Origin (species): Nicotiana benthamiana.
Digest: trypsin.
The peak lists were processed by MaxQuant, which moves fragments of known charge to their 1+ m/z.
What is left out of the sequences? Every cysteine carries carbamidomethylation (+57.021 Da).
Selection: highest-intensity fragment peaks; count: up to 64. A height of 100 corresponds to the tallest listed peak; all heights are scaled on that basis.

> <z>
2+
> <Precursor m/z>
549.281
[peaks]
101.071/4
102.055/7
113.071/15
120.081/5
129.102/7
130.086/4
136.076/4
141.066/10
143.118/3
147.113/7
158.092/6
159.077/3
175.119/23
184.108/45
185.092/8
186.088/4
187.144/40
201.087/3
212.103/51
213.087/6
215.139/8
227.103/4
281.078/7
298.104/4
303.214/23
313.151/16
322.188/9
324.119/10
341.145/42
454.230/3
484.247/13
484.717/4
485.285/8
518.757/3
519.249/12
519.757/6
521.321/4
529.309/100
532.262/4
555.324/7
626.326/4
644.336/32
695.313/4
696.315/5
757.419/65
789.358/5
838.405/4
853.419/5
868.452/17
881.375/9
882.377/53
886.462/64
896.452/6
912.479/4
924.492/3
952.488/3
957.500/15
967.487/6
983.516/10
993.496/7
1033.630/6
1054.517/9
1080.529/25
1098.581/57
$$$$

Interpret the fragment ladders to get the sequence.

The 2+ precursor at m/z 549.281 corresponds to a neutral mass of 1096.547 Da.

y ions, from the C-terminus, starting at water plus a proton (19.018):
y1 175.119: +156.101 = R
y2 303.214: +128.095 = K
y4 529.309: +226.095 = perhaps E + P (order unknown)
y5 644.336: +115.027 = D
y6 757.419: +113.083 = L/I
y7 886.462: +129.043 = E
y8 957.500: +71.038 = A
From the last y ion to the intact peptide (MH+): 140.05 = N with the terminal +26.02

b series, N-terminal residue first, counted from a proton (1.007):
b1 141.066: +140.059 = N with the terminal +26.02
b2 212.103: +71.037 = A
b3 341.145: +129.042 = E
b4 454.230: +113.085 = L/I

Result: (+26.02)-NAELD{226.095}KR, incomplete where a mass is shown. Any L could be I.

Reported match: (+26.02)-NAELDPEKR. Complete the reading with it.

PE weighs 226.095, for the gap of 226.095.
Calculated mass 1096.551 Da; observed 1096.547 Da.

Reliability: 0.85
Marked peaks: [(175.119, "y_1"), (303.214, "y_2"), (529.309, "y_4"), (644.336, "y_5"), (757.419, "y_6"), (886.462, "y_7"), (957.500, "y_8"), (141.066, "b_1"), (212.103, "b_2"), (341.145, "b_3"), (454.230, "b_4"), (158.092, "y_1-NH3"), (626.326, "y_5-H2O"), (868.452, "y_7-H2O"), (324.119, "b_3-NH3"), (113.071, "a_1"), (184.108, "a_2"), (313.151, "a_3"), (185.092, "internal DP-CO"), (201.087, "internal AE"), (213.087, "internal DP"), (227.103, "internal PE"), (102.055, "immonium E")]